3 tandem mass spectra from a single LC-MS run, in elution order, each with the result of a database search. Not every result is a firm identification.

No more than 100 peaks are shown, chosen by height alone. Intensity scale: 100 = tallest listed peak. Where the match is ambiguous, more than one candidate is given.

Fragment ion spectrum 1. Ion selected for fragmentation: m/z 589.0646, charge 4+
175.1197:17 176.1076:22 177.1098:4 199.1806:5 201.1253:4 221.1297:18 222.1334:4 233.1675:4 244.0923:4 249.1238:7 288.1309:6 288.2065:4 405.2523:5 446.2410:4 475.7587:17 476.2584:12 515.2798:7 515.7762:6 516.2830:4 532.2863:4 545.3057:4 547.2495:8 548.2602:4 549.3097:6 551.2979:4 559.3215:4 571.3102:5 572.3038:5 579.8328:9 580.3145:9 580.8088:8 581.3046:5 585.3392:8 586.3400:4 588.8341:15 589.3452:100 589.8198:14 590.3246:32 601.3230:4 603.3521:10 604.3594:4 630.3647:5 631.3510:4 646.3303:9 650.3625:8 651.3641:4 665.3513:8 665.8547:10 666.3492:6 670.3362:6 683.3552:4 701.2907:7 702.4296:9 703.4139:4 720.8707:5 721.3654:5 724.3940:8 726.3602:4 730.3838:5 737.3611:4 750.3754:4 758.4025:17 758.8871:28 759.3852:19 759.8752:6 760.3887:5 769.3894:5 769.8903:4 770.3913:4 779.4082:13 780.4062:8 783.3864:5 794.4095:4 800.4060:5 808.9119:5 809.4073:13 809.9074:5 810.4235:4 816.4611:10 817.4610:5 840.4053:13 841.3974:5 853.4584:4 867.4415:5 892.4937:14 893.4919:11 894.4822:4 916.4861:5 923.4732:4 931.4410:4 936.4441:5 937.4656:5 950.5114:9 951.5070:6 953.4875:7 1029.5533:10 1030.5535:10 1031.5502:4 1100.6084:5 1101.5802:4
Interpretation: K[Dimethyl]TFPTVNPTTGEVIGHVAEGDR (0.85) / anything else (0.15)
Mass error: +9.3 ppm | Explained intensity: 18% | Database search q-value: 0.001 | Observed mass: 2352.229 Da | Stretches of unproven order: K1-F3, P4-T5, T10-V13, A18-D21
Peak assignments: 175.1197 y1, 547.2495 y5, 646.3303 y6, 783.3864 y7, 840.4053 y8, 953.4875 y9, 670.3362 y13++, 720.8707 y14++, 769.3894 y15++, 405.2523 b3, 603.3521 b5, 702.4296 b6, 816.4611 b7, 936.4441 y9-NH3, 867.4415 y17-NH3++, 585.3392 b5-H2O, 549.3097 b10-H2O++, 586.3400 b5-H2O 13C, 604.3594 b5 13C, 769.8903 y15++ 13C, 770.3913 y15++ 13C2, 817.4610 b7 13C

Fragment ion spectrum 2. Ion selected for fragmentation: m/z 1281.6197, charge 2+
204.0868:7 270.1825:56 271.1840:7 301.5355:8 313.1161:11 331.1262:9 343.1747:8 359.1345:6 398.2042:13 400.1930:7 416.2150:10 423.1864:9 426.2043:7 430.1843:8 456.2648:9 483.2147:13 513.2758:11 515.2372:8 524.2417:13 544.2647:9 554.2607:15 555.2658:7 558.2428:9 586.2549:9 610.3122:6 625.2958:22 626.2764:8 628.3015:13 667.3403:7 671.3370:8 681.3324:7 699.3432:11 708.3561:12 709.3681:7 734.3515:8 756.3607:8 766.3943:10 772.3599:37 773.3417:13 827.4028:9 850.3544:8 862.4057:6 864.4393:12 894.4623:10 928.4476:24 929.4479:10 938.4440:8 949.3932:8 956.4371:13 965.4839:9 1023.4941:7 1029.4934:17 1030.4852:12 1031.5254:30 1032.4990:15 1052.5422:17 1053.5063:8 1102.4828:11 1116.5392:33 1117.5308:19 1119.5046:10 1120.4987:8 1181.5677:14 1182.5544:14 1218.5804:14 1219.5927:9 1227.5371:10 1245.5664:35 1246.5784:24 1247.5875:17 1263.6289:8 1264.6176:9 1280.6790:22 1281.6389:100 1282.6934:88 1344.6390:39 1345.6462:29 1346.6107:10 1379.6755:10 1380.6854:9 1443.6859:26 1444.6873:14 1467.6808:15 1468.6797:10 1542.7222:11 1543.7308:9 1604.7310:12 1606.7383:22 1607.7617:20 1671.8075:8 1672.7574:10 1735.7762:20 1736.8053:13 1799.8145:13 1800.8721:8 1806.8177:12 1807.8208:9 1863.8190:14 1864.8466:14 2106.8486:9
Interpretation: IK[Formyl]WGDAGAEYVVESTGVFTTM[Oxidation]EK (0.90)
Mass error: +9.9 ppm | Explained intensity: 47% | Observed mass: 2561.225 Da | Stretches of unproven order: I1-K2, G16-V17, M21-K23
Peak assignments: 423.1864 y3, 524.2417 y4, 625.2958 y5, 772.3599 y6, 928.4476 y8, 1029.4934 y9, 1116.5392 y10, 1245.5664 y11, 1344.6390 y12, 1443.6859 y13, 1606.7383 y14, 1735.7762 y15, 1806.8177 y16, 270.1825 b2, 456.2648 b3, 513.2758 b4, 628.3015 b5, 699.3432 b6, 756.3607 b7, 827.4028 b8, 956.4371 b9, 1119.5046 b10, 1218.5804 b11, 708.3561 y6-CH4SO, 864.4393 y8-CH4SO, 1181.5677 y11-CH4SO, 1227.5371 y11-H2O, 1671.8075 y15-CH4SO, 681.3324 b6-H2O, 938.4440 b9-H2O, 1102.4828 b10-NH3, 343.1747 int K[Formyl]W, 359.1345 int WGD, 271.1840 b2 13C, 929.4479 y8 13C, 1120.4987 b10 13C, 1219.5927 b11 13C, 1246.5784 y11 13C, 1247.5875 y11 13C2, 1345.6462 y12 13C, 1444.6873 y13 13C, 1807.8208 y16 13C

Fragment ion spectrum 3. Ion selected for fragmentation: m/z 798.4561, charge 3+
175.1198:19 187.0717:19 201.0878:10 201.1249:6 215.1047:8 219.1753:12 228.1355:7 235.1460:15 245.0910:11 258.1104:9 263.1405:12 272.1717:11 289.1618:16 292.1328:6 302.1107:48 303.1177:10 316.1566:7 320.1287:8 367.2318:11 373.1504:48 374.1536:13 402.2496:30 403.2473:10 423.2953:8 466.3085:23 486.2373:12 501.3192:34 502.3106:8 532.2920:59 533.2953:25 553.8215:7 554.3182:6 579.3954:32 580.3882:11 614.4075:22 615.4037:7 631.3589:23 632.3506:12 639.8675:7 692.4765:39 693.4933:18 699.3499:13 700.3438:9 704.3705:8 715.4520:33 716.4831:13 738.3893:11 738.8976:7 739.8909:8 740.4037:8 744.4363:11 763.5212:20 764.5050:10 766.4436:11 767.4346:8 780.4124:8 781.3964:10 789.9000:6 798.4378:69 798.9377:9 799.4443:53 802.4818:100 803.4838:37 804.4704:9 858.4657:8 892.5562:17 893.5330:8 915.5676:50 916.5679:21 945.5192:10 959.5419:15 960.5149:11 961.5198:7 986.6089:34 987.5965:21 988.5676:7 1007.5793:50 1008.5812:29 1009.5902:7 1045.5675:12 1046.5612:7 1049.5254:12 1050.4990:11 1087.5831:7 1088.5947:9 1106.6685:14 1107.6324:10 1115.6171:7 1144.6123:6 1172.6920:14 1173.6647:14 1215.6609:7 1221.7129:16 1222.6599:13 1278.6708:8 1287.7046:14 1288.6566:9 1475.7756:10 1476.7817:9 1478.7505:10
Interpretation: K[Formyl]PLVIIAEDVDGEALSTLVLNR (0.55) / [Formyl]-KPLVIIAEDVDGEALSTLVLNR (0.20) / anything else (0.25)
Positional isomers that this scan does not fully resolve.
Observed mass: 2392.346 Da
Peak assignments (best match): 175.1198 y1, 289.1618 y2, 402.2496 y3, 501.3192 y4, 614.4075 y5, 715.4520 y6, 802.4818 y7, 915.5676 y8, 986.6089 y9, 1172.6920 y11, 1287.7046 y12, 367.2318 b3, 466.3085 b4, 579.3954 b5, 692.4765 b6, 763.5212 b7, 892.5562 b8, 1007.5793 b9, 1106.6685 b10, 553.8215 b10++, 1278.6708 b12, 704.3705 b13++, 1478.7505 b14, 739.8909 b14++, 187.0717 int GE, 201.0878 int AE, 201.1249 int LS, 215.1047 int DV, 228.1355 int LN, 258.1104 int GEA, 554.3182 b10++ 13C, 803.4838 y7 13C, 916.5679 y8 13C, 1008.5812 b9 13C, 1009.5902 b9 13C2

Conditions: The sample was obtained from Homo sapiens. Sample conditions: material: kidney biopsy, formalin-fixed paraffin-embedded; clinical group: focal segmental glomerulosclerosis (children). Protease: trypsin. Recorded with HCD fragmentation (instrument: Q Exactive HF).